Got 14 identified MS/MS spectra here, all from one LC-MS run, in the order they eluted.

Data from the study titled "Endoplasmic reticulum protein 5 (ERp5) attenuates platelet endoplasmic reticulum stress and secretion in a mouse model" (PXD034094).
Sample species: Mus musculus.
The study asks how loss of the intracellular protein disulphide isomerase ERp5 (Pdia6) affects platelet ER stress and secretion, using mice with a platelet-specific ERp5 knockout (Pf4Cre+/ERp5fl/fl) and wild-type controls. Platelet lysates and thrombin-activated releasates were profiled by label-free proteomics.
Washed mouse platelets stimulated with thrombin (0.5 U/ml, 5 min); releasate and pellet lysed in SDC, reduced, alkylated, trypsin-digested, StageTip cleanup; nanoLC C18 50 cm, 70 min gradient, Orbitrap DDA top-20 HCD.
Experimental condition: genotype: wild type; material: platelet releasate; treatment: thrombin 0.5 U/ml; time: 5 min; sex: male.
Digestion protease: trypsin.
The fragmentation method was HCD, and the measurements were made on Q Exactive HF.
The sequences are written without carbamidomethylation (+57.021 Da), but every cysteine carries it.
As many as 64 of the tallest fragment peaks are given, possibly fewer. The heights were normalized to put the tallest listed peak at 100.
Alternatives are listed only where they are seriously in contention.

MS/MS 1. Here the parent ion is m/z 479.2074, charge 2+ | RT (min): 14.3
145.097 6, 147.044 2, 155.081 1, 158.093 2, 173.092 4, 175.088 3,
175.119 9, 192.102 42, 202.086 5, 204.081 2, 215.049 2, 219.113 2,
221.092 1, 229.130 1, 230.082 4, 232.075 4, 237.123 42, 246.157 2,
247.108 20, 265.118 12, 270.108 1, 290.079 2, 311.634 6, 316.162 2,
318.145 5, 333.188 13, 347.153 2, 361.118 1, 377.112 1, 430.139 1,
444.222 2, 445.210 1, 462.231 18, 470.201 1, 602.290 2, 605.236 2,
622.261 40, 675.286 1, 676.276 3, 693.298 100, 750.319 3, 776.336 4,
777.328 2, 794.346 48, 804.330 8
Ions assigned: 145.097 = internal TA-CO | 155.081 = internal TA-H2O | 158.093 = y1-NH3 | 173.092 = internal TA | 175.119 = y1 | 204.081 = internal AC-CO | 229.130 = y2-NH3 | 232.075 = internal AC | 237.123 = a2 | 246.157 = y2 | 247.108 = b2-H2O | 265.118 = b2 | 290.079 = internal CE | 311.634 = y5^2 | 316.162 = y3-NH3 | 318.145 = b3-H2O | 333.188 = y3 | 347.153 = y6^2 | 361.118 = internal ACE | 377.112 = internal CES | 444.222 = y4-H2O | 462.231 = y4 | 470.201 = prec-H2O^2 | 605.236 = y5-NH3 | 622.261 = y5 | 675.286 = y6-H2O | 676.276 = y6-NH3 | 693.298 = y6 | 776.336 = y7-H2O | 794.346 = y7
Putative IDs: {"YTACESAR": "almost certain, 99%"}
Formula: C38H60N12O15S | Error: -2.0 ppm

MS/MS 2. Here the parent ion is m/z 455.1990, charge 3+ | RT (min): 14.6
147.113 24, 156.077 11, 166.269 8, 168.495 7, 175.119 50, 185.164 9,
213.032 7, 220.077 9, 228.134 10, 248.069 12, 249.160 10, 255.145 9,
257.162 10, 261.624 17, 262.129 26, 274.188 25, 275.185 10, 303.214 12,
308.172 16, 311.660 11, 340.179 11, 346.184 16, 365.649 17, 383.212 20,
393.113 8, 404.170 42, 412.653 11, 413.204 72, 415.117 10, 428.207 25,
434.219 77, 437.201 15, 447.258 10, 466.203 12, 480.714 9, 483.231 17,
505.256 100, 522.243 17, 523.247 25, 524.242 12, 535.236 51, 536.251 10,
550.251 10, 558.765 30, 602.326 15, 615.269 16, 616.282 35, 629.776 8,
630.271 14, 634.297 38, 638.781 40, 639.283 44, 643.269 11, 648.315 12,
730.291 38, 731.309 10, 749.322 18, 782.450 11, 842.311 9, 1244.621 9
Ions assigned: 175.119 = y1 | 220.077 = a2 | 248.069 = b2 | 257.162 = y2-NH3 | 274.188 = y2 | 365.649 = b6^2 | 404.170 = b3 | 434.219 = y3 | 480.714 = y8^2 | 483.231 = internal RPND | 505.256 = y4 | 550.251 = y9-NH3^2 | 558.765 = y9^2 | 615.269 = b5 | 616.282 = y5-H2O | 629.776 = y10-H2O^2 | 630.271 = y10-NH3^2 | 634.297 = y5 | 638.781 = y10^2 | 639.283 = y10^2 isotope | 730.291 = b6 | 731.309 = y6-H2O | 749.322 = y6 | 842.311 = b7-NH3
Putative IDs: {"SCRPNDEACVR": "almost certain, 99%"}
Formula: C51H86N20O20S2 | Error: -1.2 ppm

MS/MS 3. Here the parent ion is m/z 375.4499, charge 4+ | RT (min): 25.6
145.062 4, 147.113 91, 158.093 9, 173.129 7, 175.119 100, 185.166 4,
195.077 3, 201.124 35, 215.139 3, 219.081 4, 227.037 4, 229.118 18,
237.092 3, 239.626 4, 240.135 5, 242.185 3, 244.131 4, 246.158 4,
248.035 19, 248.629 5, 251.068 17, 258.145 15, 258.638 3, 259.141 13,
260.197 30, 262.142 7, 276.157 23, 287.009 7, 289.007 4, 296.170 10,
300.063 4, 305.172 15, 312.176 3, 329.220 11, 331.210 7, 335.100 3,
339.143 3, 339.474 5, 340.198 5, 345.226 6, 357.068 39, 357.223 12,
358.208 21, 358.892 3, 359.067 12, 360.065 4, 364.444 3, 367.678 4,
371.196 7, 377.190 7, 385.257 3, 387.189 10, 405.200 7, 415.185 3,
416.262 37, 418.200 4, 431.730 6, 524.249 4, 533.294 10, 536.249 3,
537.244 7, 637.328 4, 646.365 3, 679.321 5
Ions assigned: 147.113 = y1 | 258.145 = y2-H2O | 258.638 = y4-NH3^2 | 276.157 = y2 | 367.678 = b6-H2O^2 | 371.196 = prec-NH3^4 | 377.190 = b3-H2O | 387.189 = y3-H2O | 405.200 = y3 | 418.200 = b7-H2O^2 | 431.730 = y7^2 | 524.249 = b4 | 533.294 = y4 | 637.328 = b5
Putative IDs: {"HKEELDTLKEEK": "almost certain, 99%"}
Formula: C64H107N17O24 | Error: +2.0 ppm

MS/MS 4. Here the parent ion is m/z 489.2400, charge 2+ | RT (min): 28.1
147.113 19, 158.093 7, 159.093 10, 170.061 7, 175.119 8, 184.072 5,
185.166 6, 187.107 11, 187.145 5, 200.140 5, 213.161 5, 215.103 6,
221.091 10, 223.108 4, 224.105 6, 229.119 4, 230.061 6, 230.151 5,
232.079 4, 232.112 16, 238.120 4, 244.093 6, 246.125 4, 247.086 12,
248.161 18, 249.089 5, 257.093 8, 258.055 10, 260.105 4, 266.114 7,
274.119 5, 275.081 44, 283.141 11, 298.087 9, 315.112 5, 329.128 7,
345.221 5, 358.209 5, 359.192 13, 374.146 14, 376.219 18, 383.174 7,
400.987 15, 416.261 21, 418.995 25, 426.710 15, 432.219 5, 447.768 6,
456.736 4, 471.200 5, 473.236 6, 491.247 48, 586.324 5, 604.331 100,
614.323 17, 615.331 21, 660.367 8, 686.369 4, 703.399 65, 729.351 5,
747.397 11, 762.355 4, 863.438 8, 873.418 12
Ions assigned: 147.113 = y1 | 185.166 = internal VL-CO | 213.161 = internal VL | 229.119 = internal LD | 230.151 = y2-H2O | 232.112 = internal CV-CO | 244.093 = internal DQ | 246.125 = y4^2 | 247.086 = a2 | 248.161 = y2 | 258.055 = b2-NH3 | 260.105 = internal CV | 275.081 = b2 | 358.209 = y3-H2O | 359.192 = y3-NH3 | 374.146 = b3 | 376.219 = y3 | 432.219 = y7^2 | 473.236 = y4-H2O | 491.247 = y4 | 586.324 = y5-H2O | 604.331 = y5 | 686.369 = y6-NH3 | 703.399 = y6 | 863.438 = y7
Putative IDs: {"NCVLDQTK": "almost certain, 99%"}
Formula: C39H68N12O15S | Error: +0.7 ppm

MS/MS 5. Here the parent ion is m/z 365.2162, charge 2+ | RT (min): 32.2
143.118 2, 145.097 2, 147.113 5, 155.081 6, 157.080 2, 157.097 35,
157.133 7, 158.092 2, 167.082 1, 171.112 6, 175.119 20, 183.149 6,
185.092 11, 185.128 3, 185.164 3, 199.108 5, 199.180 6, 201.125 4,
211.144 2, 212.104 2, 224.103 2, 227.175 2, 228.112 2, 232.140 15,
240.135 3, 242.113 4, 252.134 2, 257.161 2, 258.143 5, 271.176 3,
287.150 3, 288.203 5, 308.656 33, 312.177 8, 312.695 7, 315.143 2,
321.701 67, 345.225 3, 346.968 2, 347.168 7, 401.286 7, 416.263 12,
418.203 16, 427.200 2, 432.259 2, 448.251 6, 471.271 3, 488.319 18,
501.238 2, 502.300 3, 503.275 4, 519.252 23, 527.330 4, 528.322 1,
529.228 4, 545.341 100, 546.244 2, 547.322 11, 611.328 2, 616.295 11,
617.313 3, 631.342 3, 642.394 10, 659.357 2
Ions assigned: 155.081 = internal PG | 157.097 = a2 | 158.092 = y1-NH3 | 167.082 = b2-H2O | 175.119 = y1 | 185.092 = b2 | 199.180 = internal LI-CO | 201.125 = internal SL | 224.103 = b3-H2O | 227.175 = internal LI | 240.135 = internal GSL-H2O | 242.113 = b3 | 258.143 = internal GSL | 271.176 = y2-NH3 | 288.203 = y2 | 312.695 = y6-H2O^2 | 321.701 = y6^2 | 401.286 = y3 | 488.319 = y4 | 527.330 = y5-H2O | 545.341 = y5 | 642.394 = y6
Putative IDs: {"SPGSLIR": "almost certain, 99%"}
Formula: C31H56N10O10 | Error: -0.3 ppm

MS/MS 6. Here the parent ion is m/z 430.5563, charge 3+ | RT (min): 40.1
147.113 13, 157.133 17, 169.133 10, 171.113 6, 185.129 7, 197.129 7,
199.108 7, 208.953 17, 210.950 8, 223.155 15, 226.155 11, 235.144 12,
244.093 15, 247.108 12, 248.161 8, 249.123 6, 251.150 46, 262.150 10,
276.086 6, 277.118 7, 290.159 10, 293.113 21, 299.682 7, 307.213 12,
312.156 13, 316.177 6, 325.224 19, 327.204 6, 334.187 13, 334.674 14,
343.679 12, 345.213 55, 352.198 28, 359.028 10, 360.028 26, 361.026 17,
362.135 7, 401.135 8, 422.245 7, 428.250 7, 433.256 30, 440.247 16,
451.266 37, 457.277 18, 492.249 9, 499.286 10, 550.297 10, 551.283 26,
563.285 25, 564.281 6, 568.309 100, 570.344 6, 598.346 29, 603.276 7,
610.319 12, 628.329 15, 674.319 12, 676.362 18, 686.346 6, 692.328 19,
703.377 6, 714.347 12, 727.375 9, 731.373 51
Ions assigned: 147.113 = y1 | 223.155 = a2 | 248.161 = y2 | 251.150 = b2 | 327.204 = y3-H2O | 334.187 = b3-H2O | 345.213 = y3 | 352.198 = b3 | 428.250 = y4-CH4SO | 433.256 = b4-H2O | 451.266 = b4 | 492.249 = y4 | 499.286 = y5-CH4SO | 563.285 = y5 | 628.329 = y6-CH4SO | 674.319 = y6-H2O | 692.328 = y6 | 727.375 = b6
Putative IDs: {"HLTVFEAM(ox)PTK": "almost certain, 99%"}
Formula: C58H92N14O17S | Error: -1.2 ppm

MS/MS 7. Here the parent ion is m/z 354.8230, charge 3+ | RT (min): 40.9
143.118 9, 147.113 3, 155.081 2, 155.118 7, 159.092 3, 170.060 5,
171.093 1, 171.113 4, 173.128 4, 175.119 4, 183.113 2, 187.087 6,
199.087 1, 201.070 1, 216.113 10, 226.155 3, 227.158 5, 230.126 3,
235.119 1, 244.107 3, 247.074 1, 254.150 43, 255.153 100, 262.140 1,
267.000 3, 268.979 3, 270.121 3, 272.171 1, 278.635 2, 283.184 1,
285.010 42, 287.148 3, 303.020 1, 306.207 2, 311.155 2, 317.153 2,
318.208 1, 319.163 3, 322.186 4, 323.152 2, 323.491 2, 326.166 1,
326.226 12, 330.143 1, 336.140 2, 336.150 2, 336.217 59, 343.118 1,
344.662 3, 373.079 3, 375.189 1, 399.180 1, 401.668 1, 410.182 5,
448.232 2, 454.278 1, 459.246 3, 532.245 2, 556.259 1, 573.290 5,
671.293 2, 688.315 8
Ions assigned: 159.092 = imm. W | 175.119 = y1 | 216.113 = a2 | 230.126 = y3^2 | 244.107 = b2 | 278.635 = y4-NH3^2 | 287.148 = y4^2 | 322.186 = y2 | 336.150 = y5-NH3^2 | 344.662 = y5^2 | 401.668 = y6-NH3^2 | 410.182 = y6^2 | 459.246 = y3 | 556.259 = y4-NH3 | 573.290 = y4 | 671.293 = y5-NH3 | 688.315 = y5
Putative IDs: {"GWMDNHFR": "highly likely, 90%"}
Formula: C47H63N15O12S | Error: -2.8 ppm

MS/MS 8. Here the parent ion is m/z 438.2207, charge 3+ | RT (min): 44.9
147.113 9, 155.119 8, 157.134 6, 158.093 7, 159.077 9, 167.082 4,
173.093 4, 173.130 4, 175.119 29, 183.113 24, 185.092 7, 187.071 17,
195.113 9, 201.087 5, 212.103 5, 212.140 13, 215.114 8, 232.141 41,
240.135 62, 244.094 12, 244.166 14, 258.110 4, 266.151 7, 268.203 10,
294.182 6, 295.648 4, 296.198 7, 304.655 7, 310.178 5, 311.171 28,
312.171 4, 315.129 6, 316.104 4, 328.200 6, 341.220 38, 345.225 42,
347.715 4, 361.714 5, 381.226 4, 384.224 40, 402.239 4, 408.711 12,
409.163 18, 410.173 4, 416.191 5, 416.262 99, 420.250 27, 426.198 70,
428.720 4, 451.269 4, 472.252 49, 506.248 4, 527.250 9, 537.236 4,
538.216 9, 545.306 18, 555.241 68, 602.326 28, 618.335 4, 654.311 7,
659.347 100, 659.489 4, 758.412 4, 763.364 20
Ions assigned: 158.093 = y1-NH3 | 159.077 = internal GE-CO | 173.093 = internal EA-CO | 175.119 = y1 | 187.071 = internal GE | 201.087 = internal EA | 212.103 = internal NP | 215.114 = y2-NH3 | 232.141 = y2 | 244.094 = internal GGE | 258.110 = internal GEA | 311.171 = b3 | 315.129 = internal GGEA | 328.200 = y3-NH3 | 345.225 = y3 | 416.262 = y4 | 426.198 = b4 | 527.250 = a5 | 537.236 = b5-H2O | 538.216 = b5-NH3 | 545.306 = y5 | 555.241 = b5 | 602.326 = y6 | 654.311 = b6 | 659.347 = y7 | 758.412 = y8
Putative IDs: {"VNPDEVGGEALGR": "almost certain, 99%"}
Formula: C54H89N17O21 | Error: -1.2 ppm

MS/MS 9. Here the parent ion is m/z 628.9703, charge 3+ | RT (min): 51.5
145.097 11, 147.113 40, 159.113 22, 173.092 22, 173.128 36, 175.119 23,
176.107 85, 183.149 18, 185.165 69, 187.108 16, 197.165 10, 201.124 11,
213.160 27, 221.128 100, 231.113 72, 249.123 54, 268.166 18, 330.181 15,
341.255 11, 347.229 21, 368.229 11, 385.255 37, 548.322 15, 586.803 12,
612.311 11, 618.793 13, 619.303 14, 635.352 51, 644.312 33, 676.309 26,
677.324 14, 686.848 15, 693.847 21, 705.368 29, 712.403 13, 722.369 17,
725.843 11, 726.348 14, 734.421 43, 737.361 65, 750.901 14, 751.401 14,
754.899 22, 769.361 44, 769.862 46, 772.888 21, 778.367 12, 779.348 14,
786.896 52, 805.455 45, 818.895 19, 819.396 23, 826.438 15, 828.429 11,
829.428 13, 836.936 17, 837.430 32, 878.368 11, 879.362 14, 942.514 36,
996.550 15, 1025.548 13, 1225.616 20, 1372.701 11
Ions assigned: 175.119 = y1 | 221.128 = a2 | 231.113 = b2-H2O | 249.123 = b2 | 330.181 = b3-H2O | 368.229 = y3-NH3 | 385.255 = y3 | 548.322 = y4 | 618.793 = y10^2 | 635.352 = y5 | 644.312 = y11-CH4SO^2 | 676.309 = y11^2 | 693.847 = y12-CH4SO^2 | 725.843 = y12^2 | 726.348 = y12^2 isotope | 734.421 = y6 | 737.361 = y13-CH4SO^2 | 769.361 = y13^2 | 769.862 = y13^2 isotope | 786.896 = y14-CH4SO^2 | 805.455 = y7 | 818.895 = y14^2 | 819.396 = y14^2 isotope | 942.514 = y8 | 1025.548 = y9-CH4SO
Putative IDs: {"FTVSVDM(ox)M(ox)HAVSYPLR": "almost certain, 99%"}
Formula: C83H129N21O25S2 | Error: -1.0 ppm
Probable co-eluting peptide: KVITAFNDGLNHLDSLK/3 at m/z 629.01, with 147.113 = y1 | 341.255 = b3 | 347.229 = y3 | 712.403 = y6 | 826.438 = y7 | 996.550 = y9 | 1225.616 = y11

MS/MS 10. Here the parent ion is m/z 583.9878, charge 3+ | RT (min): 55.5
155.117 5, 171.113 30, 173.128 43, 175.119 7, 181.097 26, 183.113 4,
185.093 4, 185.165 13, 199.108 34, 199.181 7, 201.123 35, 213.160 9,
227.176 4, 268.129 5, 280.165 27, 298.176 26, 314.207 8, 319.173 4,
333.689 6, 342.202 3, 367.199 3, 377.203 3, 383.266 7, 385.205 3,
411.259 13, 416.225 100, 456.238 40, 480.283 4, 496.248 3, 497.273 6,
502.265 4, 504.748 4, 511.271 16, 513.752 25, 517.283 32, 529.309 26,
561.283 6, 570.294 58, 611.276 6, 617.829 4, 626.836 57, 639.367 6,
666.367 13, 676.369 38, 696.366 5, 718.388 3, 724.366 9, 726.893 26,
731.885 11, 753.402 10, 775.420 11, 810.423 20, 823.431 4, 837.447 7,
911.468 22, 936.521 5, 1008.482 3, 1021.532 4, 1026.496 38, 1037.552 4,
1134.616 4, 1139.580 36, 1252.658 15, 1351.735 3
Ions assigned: 171.113 = internal PT-CO | 173.128 = a2 | 175.119 = y1 | 181.097 = internal PT-H2O | 183.113 = b2-H2O | 185.093 = internal SP | 185.165 = internal VI-CO | 199.108 = internal PT | 199.181 = internal IL-CO | 201.123 = b2 | 213.160 = internal VI | 227.176 = internal IL | 280.165 = b3-H2O | 298.176 = b3 | 314.207 = internal TVI | 319.173 = y3 | 333.689 = y6^2 | 342.202 = internal ILD | 377.203 = y7^2 | 385.205 = internal SPTV | 411.259 = internal PTVI | 416.225 = y4 | 456.238 = y9^2 | 480.283 = b5-H2O | 504.748 = y10-H2O^2 | 513.752 = y10^2 | 517.283 = y15^3 | 529.309 = y5 | 561.283 = y11-H2O^2 | 570.294 = y11^2 | 617.829 = y12-H2O^2 | 626.836 = y12^2 | 639.367 = internal PTVILD | 666.367 = y6 | 676.369 = y13^2 | 726.893 = y14^2 | 753.402 = y7 | 775.420 = y15^2 | 810.423 = y8 | 911.468 = y9 | 1008.482 = y10-H2O | 1026.496 = y10 | 1139.580 = y11 | 1252.658 = y12 | 1351.735 = y13
Putative IDs: {"LSPTVILDTGSHLPSGR": "almost certain, 99%"}
Formula: C76H128N22O25 | Error: -0.3 ppm

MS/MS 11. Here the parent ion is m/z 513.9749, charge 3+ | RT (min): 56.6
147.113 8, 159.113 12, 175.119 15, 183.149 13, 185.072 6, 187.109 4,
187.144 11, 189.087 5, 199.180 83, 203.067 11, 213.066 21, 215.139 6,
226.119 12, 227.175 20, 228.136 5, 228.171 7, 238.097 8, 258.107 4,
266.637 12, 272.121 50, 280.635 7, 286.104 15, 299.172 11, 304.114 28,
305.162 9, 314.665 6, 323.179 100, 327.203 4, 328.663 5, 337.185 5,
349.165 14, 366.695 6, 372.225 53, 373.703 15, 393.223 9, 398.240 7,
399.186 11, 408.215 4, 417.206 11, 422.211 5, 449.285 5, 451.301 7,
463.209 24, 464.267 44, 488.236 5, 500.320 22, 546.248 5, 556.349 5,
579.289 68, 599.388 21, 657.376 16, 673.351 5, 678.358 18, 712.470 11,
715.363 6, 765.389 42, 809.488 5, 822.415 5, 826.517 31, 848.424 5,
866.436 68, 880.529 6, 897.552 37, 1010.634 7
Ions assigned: 147.113 = y1 | 199.180 = a2 | 227.175 = b2 | 286.104 = internal SDT-H2O | 299.172 = internal LAN | 304.114 = internal SDT | 327.203 = internal NIV | 372.225 = y3 | 398.240 = internal ANIV | 449.285 = y8^2 | 500.320 = y4 | 556.349 = y10^2 | 599.388 = y5 | 657.376 = y12^2 | 712.470 = y6 | 809.488 = y7-NH3 | 826.517 = y7 | 880.529 = y8-NH3 | 897.552 = y8 | 1010.634 = y9
Putative IDs: {"LLSDTLANIVKPQK": "almost certain, 99%"}
Formula: C69H122N18O21 | Error: -0.2 ppm

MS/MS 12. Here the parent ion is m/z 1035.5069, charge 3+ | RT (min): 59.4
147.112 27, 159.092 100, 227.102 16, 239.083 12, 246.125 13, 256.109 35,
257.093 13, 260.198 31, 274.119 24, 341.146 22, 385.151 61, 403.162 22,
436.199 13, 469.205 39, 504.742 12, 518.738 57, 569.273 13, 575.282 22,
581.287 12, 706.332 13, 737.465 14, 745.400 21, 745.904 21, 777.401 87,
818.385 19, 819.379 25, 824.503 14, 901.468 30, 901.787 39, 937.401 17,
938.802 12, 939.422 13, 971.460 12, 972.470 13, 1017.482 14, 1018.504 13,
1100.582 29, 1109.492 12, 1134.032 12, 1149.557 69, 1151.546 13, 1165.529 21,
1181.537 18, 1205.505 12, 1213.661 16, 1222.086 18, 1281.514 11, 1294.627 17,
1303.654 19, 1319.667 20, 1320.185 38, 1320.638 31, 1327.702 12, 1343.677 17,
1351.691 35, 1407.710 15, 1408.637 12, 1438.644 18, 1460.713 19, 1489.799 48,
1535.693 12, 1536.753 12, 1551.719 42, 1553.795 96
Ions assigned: 147.112 = y1 | 159.092 = imm. W | 227.102 = internal EP | 246.125 = a2 | 256.109 = b2-H2O | 260.198 = y2 | 274.119 = b2 | 341.146 = internal PEN | 385.151 = b3-H2O | 403.162 = b3 | 569.273 = internal PPTCL | 706.332 = internal PPTCLH | 737.465 = y6 | 745.400 = y13-CH4SO^2 | 745.904 = y13-CH4SO^2 isotope | 777.401 = y13^2 | 824.503 = y7 | 1100.582 = y9 | 1213.661 = y10 | 1294.627 = y22-NH3^2 | 1327.702 = y11 | 1351.691 = y23^2 | 1407.710 = y24-NH3^2 | 1438.644 = b12 | 1489.799 = y13-CH4SO | 1536.753 = y13-NH3 | 1551.719 = b13 | 1553.795 = y13
Putative IDs: {"WSEPPTCLHACVIPENIM(ox)ESHNIILK": "highly likely, 90%"}
Formula: C136H214N36O41S3 | Error: +1.9 ppm

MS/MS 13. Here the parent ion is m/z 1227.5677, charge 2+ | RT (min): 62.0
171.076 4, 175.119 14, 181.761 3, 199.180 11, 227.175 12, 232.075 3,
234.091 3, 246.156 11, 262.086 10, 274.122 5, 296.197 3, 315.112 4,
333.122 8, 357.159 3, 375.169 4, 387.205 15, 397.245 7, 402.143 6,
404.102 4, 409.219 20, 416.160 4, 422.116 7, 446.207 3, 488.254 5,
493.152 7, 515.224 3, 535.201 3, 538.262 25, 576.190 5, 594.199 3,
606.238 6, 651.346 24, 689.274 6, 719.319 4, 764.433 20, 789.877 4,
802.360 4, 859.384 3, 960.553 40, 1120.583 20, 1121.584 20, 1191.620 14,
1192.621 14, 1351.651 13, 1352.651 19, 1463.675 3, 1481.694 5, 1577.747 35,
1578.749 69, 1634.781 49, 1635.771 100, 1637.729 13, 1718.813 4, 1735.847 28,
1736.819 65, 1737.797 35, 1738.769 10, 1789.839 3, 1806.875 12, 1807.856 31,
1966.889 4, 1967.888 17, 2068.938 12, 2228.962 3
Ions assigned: 175.119 = y1 | 199.180 = a2 | 227.175 = b2 | 232.075 = internal CA | 234.091 = internal CT-CO | 246.156 = y2 | 262.086 = internal CT | 274.122 = internal LC | 315.112 = internal TCA-H2O | 333.122 = internal TCA | 357.159 = internal CPV | 375.169 = internal LCT | 387.205 = b3 | 409.219 = y3 | 422.116 = internal CTC | 488.254 = b4 | 493.152 = internal CTCA | 535.201 = internal LCTC | 538.262 = y4 | 651.346 = y5 | 719.319 = b6 | 764.433 = y6 | 802.360 = b7-H2O | 859.384 = b8-H2O | 960.553 = y8 | 1120.583 = y9 | 1121.584 = y9 isotope | 1191.620 = y10 | 1192.621 = y10 isotope | 1351.651 = y11 | 1352.651 = y11 isotope | 1463.675 = y12-NH3 | 1577.747 = y13 | 1634.781 = y14 | 1789.839 = y16-NH3 | 1966.889 = y17
Putative IDs: {"ILCTCATGPECACPVLLEYAR": "almost certain, 99%"}
Formula: C103H168N28O33S4 | Error: -0.1 ppm

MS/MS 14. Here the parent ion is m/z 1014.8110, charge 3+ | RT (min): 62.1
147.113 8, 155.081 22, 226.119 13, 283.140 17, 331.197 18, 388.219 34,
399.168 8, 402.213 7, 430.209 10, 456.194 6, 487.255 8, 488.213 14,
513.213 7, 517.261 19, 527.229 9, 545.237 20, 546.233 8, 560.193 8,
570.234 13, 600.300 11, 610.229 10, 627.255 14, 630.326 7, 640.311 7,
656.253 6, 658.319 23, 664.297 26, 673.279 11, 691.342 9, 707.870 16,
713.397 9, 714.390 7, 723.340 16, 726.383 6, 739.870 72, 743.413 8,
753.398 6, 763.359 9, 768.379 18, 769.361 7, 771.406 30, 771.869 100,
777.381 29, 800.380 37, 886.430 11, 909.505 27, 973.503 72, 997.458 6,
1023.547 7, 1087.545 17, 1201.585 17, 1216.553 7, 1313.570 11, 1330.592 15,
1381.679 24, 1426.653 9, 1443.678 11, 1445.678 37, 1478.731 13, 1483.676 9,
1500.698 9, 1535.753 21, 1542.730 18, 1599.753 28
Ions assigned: 147.113 = y1 | 155.081 = b2 | 226.119 = internal PQ | 283.140 = b3 | 331.197 = y3 | 388.219 = y4 | 399.168 = internal GPPM(ox) | 402.213 = a4 | 430.209 = b4 | 456.194 = internal PPM(ox)N | 487.255 = y9^2 | 488.213 = internal PQFD | 517.261 = y5 | 527.229 = b5-H2O | 545.237 = b5 | 570.234 = internal PPM(ox)NN | 600.300 = y6-CH4SO | 630.326 = a6 | 640.311 = b6-H2O | 658.319 = b6 | 664.297 = y6 | 691.342 = y13-CH4SO^2 | 723.340 = y13^2 | 739.870 = y14-CH4SO^2 | 743.413 = a7 | 753.398 = b7-H2O | 763.359 = y14-NH3^2 | 768.379 = y15-CH4SO^2 | 771.406 = b7 | 771.869 = y14^2 | 777.381 = y7 | 800.380 = y15^2 | 886.430 = b8 | 909.505 = y9-CH4SO | 973.503 = y9 | 997.458 = b9-H2O | 1023.547 = y10-CH4SO | 1087.545 = y10 | 1201.585 = y11 | 1216.553 = b11 | 1313.570 = b12-NH3 | 1330.592 = b12 | 1381.679 = y13-CH4SO | 1426.653 = b13-NH3 | 1443.678 = b13 | 1445.678 = y13 | 1478.731 = y14-CH4SO | 1483.676 = b14-NH3 | 1500.698 = b14 | 1535.753 = y15-CH4SO | 1542.730 = y14 | 1599.753 = y15
Putative IDs: {"GPQFDLIDESNNIGPPM(ox)NNPVLM(ox)EGPSK": "almost certain, 99%"}
Formula: C130H204N34O46S2 | Error: +0.0 ppm